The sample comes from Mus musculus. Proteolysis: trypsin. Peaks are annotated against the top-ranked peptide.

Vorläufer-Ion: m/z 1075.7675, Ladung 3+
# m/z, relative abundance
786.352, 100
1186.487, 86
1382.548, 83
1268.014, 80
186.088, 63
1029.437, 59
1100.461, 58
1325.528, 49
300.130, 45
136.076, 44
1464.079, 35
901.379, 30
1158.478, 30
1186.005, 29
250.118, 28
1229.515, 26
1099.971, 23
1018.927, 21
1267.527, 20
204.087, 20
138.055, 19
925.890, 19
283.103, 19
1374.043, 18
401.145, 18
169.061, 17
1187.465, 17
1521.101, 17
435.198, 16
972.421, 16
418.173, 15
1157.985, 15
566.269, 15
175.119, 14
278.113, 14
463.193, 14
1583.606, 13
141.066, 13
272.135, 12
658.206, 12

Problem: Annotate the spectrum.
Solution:
| m/z | ion |
|---|---|
| 136.076 | imm Y |
| 169.061 | b2-NH3 |
| 175.119 | y1 |
| 186.088 | b2 |
| 250.118 | int NY-CO |
| 272.135 | a3 |
| 278.113 | int NY |
| 283.103 | b3-NH3 |
| 300.130 | b3 |
| 435.198 | y3-NH3 |
| 463.193 | b4 |
| 566.269 | y4 |
| 786.352 | y6 |
| 901.379 | y7 |
| 972.421 | y8 |
| 1029.437 | y9 |
| 1099.971 | y18(2+) |
| 1158.478 | y10 |
| 1229.515 | y11 |
| 1267.527 | y21(2+) |

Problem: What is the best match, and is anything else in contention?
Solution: {"ANNYNDYGDYWRGDYEAEGADGYNYNR": "firm"}